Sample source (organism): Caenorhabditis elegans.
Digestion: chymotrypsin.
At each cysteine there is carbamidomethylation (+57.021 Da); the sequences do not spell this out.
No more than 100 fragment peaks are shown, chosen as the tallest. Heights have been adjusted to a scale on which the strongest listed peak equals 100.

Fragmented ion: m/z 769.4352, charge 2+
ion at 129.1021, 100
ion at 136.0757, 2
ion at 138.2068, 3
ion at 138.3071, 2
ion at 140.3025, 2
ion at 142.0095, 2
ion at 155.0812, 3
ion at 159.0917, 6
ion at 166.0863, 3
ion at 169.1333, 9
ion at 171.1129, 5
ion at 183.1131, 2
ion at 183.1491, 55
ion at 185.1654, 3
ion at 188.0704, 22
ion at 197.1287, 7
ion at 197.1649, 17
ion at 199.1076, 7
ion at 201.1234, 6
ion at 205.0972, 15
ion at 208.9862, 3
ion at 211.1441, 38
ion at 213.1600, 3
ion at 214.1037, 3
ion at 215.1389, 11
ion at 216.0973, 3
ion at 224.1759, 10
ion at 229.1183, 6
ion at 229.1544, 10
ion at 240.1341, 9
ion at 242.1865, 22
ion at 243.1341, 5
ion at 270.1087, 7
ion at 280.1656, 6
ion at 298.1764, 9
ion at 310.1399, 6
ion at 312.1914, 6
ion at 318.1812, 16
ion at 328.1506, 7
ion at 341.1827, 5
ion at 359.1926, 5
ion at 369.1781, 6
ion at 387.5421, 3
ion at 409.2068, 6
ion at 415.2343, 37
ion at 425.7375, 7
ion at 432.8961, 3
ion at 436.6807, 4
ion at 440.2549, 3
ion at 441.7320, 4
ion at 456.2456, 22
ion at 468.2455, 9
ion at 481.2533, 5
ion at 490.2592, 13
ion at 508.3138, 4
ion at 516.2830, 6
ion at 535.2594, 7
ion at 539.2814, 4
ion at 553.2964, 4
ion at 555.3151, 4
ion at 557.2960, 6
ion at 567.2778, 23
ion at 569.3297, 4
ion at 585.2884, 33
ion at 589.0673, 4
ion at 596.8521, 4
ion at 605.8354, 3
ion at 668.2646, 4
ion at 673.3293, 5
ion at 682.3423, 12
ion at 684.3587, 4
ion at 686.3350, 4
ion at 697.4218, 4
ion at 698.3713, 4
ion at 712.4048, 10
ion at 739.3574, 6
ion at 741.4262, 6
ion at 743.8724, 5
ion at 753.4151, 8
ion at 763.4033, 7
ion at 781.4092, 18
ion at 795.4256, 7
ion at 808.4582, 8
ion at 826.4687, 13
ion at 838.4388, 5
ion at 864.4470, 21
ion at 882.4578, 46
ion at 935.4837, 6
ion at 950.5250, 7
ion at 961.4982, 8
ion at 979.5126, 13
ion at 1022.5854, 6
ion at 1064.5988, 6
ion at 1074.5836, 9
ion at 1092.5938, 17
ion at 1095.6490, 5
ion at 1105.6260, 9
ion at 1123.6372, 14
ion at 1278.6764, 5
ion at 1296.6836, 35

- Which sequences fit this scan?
  KIPTEKEPVTPIW (confidence 99%)

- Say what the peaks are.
  imm W at 159.0917, y1+ at 205.0972, b2-H2O+ at 224.1759, b2+ at 242.1865, int PVT-H2O at 280.1656, int PVT at 298.1764, int PTE-H2O at 310.1399, int IPT at 312.1914, y2+ at 318.1812, int PTE at 328.1506, int TEK-H2O at 341.1827, int TEK at 359.1926, y3+ at 415.2343, int PTEK at 456.2456, int PVTPI at 508.3138, y4+ at 516.2830, b5+ at 569.3297, int PTEKE at 585.2884, int PTEKEP at 682.3423, b6+ at 697.4218, y6+ at 712.4048, b7-H2O+ at 808.4582, b7+ at 826.4687, b9+ at 1022.5854, a10+ at 1095.6490, b10-H2O+ at 1105.6260, b10+ at 1123.6372, y11-H2O+ at 1278.6764, y11+ at 1296.6836

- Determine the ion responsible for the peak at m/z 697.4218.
  The annotation at m/z 697.4218 is b6+, which stands for the first 6 residues (KIPTEK), charge 1+.

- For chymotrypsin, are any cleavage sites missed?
  No, none.

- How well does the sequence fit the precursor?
  We calculate m/z 769.4349, so the error is +0.4 ppm.